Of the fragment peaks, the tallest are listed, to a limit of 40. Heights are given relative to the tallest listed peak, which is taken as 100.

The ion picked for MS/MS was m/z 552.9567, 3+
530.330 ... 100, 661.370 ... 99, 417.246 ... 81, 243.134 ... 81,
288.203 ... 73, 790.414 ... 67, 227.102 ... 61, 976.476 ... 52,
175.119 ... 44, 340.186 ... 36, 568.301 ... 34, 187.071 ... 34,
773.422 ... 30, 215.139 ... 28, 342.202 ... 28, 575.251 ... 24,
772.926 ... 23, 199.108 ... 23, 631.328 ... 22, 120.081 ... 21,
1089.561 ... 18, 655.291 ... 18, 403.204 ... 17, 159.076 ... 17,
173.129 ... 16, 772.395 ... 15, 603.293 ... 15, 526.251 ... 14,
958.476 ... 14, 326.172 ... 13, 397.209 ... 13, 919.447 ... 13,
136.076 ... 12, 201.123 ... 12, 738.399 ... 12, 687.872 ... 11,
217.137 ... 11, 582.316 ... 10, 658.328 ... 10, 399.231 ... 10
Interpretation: IEVPEIGEEMIEIR
P(correct): 50%
Other possibilities: IEVPEIGEEMIELR, 50%
Mass alone cannot separate the I and L versions.
Neutral mass: 1655.848 Da
Assigned peaks (top candidate):
530.330 ... 100 y4, 661.370 ... 99 y5, 417.246 ... 81 y3, 243.134 ... 81 b2,
288.203 ... 73 y2, 790.414 ... 67 y6, 227.102 ... 61 int(PE), 976.476 ... 52 y8,
175.119 ... 44 y1, 340.186 ... 36 int(PEI), 568.301 ... 34 b5, 187.071 ... 34 int(GE),
773.422 ... 30 unassigned, 215.139 ... 28 a2, 342.202 ... 28 b3, 575.251 ... 24 unassigned,
772.926 ... 23 unassigned, 199.108 ... 23 int(PE-CO), 631.328 ... 22 unassigned, 120.081 ... 21 unassigned,
1089.561 ... 18 y9, 655.291 ... 18 int(PEIGEE), 403.204 ... 17 unassigned, 159.076 ... 17 int(GE-CO),
173.129 ... 16 unassigned, 772.395 ... 15 y13^2+, 603.293 ... 15 unassigned, 526.251 ... 14 int(PEIGE),
958.476 ... 14 unassigned, 326.172 ... 13 int(EVP), 397.209 ... 13 int(PEIG), 919.447 ... 13 y7,
136.076 ... 12 unassigned, 201.123 ... 12 unassigned, 738.399 ... 12 b7, 687.872 ... 11 unassigned,
217.137 ... 11 unassigned, 582.316 ... 10 unassigned, 658.328 ... 10 y11^2+, 399.231 ... 10 y3-H2O

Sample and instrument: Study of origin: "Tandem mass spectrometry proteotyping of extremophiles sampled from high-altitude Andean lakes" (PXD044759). Recorded for this sample: organism: unclassified Chromatiaceae bacterium; strain: isolate SS13; material: cells. Proteins were cut into peptides with trypsin. Data were collected on Q Exactive HF.